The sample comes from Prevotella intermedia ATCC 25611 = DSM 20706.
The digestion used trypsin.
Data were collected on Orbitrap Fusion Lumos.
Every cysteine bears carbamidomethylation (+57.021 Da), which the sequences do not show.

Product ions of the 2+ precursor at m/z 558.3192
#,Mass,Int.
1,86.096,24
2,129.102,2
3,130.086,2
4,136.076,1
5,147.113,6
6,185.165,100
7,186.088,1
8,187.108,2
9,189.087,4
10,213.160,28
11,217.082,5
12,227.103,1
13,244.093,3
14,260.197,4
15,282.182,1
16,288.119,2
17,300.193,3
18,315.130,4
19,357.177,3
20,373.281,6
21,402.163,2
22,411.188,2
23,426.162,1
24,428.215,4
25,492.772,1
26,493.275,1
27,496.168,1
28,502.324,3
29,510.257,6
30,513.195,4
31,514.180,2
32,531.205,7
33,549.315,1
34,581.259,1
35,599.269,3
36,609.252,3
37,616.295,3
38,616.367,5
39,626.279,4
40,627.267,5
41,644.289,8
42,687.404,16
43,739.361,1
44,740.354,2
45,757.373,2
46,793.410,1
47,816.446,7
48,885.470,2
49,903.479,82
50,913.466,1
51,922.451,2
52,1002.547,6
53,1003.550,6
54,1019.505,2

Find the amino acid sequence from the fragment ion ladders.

The precursor appears at m/z 558.3192 with charge 2+; its neutral mass is 1114.624 Da.

y ladder, starting at 19.018 for water plus a proton, read from the C-terminus:
y1 147.113: +128.095 = K
y2 260.197: +113.084 = L/I
y3 373.281: +113.084 = L/I
y4 502.324: +129.043 = E
y5 616.367: +114.043 = N
y6 687.404: +71.037 = A
y7 816.446: +129.042 = E
y8 903.479: +87.033 = S
y9 1002.547: +99.068 = V
MH+ - last y ion: 113.08 = L/I

b ions read from the N-terminal end; the starting point is a proton (1.007):
b2 213.160: +212.153 = possibly L/I + V (order not shown)
b3 300.193: +87.033 = S

Peptide matched to the spectrum: LVSEANELIK, computed mass 1114.623 Da. The ladders do not distinguish L from I.

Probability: 0.99
Annotation: 86.096: L/I immonium; 129.102: y1-H2O+; 130.086: y1-NH3+; 147.113: y1+; 185.165: a2+; 186.088: int. AN; 187.108: int. VS; 189.087: int. SE-CO; 213.160: b2+; 217.082: int. SE; 244.093: int. NE; 260.197: y2+; 282.182: b3-H2O+; 288.119: int. SEA; 300.193: b3+; 315.130: int. EAN; 357.177: int. NEL; 373.281: y3+; 402.163: int. SEAN; 428.215: int. ANEL; 492.772: y9-H2O++; 493.275: y9-H2O++ M+1; 502.324: y4+; 549.315: parent-H2O++; 616.367: y5+; 687.404: y6+; 816.446: y7+; 885.470: y8-H2O+; 903.479: y8+; 1002.547: y9+; 1003.550: y9+ M+1